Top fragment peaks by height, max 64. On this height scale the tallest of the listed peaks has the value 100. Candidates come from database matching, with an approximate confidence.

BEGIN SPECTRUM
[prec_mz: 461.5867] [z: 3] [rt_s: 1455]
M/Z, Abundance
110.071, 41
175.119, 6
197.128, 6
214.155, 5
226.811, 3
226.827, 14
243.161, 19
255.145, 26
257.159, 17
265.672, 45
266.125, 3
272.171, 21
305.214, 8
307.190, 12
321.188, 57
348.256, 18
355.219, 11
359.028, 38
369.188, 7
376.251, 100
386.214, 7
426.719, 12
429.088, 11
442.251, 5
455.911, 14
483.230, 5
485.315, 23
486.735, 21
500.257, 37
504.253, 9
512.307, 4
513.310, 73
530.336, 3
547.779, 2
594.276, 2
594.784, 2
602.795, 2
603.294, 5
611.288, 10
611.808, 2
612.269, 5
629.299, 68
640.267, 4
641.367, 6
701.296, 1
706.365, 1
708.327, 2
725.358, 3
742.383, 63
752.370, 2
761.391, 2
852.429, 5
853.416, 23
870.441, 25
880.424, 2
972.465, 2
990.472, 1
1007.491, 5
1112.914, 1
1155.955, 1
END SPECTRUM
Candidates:
* (tmtpro)-AHQIENNPR (prob. 0.99)
Mods: a TMTpro tag on the N-terminus
Elemental formula: C52[13C]7H96N18[15N]2O18
Error: -0.3 ppm
Share of listed intensity explained: 76%
Bond coverage: 8 of 8
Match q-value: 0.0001
Order not shown by the fragments: none
Ion assignments: 376.251 is b1; 513.310 is b2; 629.299 is y5; 742.383 is y6; 321.188 is b3²⁺; 110.071 is immonium H; 500.257 is y4; 255.145 is y2-NH3; 870.441 is y7; 485.315 is a2; 853.416 is y7-NH3; 272.171 is y2; 348.256 is a1; 257.159 is b2²⁺; 455.911 is parent-NH3³⁺; 426.719 is y7-H2O²⁺; 611.288 is y5-H2O; 504.253 is y8²⁺; 305.214 is whole tag; 369.188 is y3-NH3; 386.214 is y3; 641.367 is b3; 175.119 is y1; 483.230 is y4-NH3; 612.269 is y5-NH3; 852.429 is y7-H2O; 442.251 is b5²⁺; 266.125 is int(HQ); 725.358 is y6-NH3; 547.779 is b7-NH3²⁺; 990.472 is y8-NH3

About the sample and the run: Enzymatic digestion was performed using trypsin. MS/MS acquired on Orbitrap Fusion Lumos.